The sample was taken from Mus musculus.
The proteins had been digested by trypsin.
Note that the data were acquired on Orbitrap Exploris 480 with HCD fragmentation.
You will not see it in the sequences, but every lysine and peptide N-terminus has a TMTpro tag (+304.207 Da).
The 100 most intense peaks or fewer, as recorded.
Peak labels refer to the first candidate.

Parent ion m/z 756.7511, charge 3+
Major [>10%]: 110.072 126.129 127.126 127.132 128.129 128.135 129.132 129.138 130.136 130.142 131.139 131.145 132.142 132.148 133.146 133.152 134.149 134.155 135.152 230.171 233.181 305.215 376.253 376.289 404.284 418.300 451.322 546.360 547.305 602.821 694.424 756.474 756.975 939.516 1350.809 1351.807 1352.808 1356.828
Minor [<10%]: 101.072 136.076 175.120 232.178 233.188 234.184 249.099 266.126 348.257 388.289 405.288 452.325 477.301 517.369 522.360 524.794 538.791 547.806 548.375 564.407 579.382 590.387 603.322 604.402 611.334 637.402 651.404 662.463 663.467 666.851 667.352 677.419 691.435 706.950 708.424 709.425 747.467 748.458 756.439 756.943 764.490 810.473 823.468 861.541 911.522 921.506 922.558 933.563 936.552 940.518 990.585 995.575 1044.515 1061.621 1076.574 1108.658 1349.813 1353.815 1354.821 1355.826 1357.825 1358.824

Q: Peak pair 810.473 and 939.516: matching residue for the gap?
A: The match is glutamate (E): gap 129.043, residue mass 129.043.

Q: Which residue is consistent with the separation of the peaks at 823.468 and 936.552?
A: For a gap of 113.084, the match is leucine or isoleucine (L/I), with residue mass 113.084.

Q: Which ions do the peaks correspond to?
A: 451.322 y1, 637.402 y2, 694.424 y3, 823.468 y4, 936.552 y5, 418.300 b1, 546.360 b2, 709.425 b3, 810.473 b4, 939.516 b5, 1076.574 b6, 538.791 b6++, 602.821 b7++, 666.851 b8++, 921.506 b5-H2O, 911.522 a5, 101.072 Imm-Q, 110.072 Imm-H, 136.076 Imm-Y, 305.215 cleaved tag, 126.129 reporter, 127.126 reporter, 127.132 reporter, 128.129 reporter, 128.135 reporter, 129.132 reporter, 129.138 reporter, 130.136 reporter, 130.142 reporter, 131.139 reporter, 131.145 reporter, 132.142 reporter, 132.148 reporter, 133.146 reporter, 133.152 reporter, 134.149 reporter, 134.155 reporter, 135.152 reporter, 452.325 y1 M+1, 603.322 b7++ M+1, 667.352 b8++ M+1, 940.518 b5 M+1

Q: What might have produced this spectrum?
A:
* LQYTEHQQLEGWK 0.99

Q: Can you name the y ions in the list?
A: y1, y2, y3, y4 and y5.

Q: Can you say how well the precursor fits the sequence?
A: By calculation the m/z is 756.7471, which means an error of +5.2 ppm.

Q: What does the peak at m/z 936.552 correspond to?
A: The peak at m/z 936.552 comes from y5, that is, the last 5 residues (LEGWK), charge 1+.

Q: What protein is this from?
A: Upstream-binding protein 1 (Ubp1, Q811S7), residues 126 to 138.